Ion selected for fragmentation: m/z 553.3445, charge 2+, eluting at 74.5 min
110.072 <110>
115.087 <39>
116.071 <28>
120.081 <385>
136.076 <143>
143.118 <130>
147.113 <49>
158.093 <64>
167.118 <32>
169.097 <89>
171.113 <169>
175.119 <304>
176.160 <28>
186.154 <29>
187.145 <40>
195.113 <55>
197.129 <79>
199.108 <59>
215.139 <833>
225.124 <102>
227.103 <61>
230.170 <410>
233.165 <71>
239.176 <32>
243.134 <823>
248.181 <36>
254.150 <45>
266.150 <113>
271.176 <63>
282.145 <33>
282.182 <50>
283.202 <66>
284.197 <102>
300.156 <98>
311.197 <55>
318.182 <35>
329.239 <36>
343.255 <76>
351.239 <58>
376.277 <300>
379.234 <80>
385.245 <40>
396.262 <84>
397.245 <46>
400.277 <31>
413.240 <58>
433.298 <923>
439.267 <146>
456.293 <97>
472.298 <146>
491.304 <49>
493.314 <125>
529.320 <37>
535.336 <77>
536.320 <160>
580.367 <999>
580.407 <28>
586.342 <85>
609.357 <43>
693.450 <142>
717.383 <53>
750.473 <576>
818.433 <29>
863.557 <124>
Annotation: 120.08: imm. F | 143.12: IG-CO internal | 171.11: IG internal | 215.14: a2 | 225.12: b2-H2O | 230.17: cleaved tag | 243.13: b2 | 282.15: EIG-H2O internal | 284.20: IGL internal | 300.16: EIG internal | 318.18: GLF internal | 376.28: y1 | 385.25: a4 | 413.24: b4 | 433.30: y2 | 580.37: y3 | 693.45: y4 | 750.47: y5 | 863.56: y6
Leading candidate: IEIGLFGK(tmt)
Est. probability: 0.99
Mods: a TMT 6/10/11-plex tag on K8; Monoisotopic mass: 1104.6746 Da; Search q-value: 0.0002; Order taken from the database: I1-E2

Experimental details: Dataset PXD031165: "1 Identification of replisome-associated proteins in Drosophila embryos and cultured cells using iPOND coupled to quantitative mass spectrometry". Sample species: Drosophila melanogaster. The sample: extract: iPOND streptavidin pull-down of EdU-labelled nascent chromatin; multiplexed conditions: EdU pulse and thymidine chase replicates. The proteins underwent trypsin digestion. Peptide fragmentation: HCD.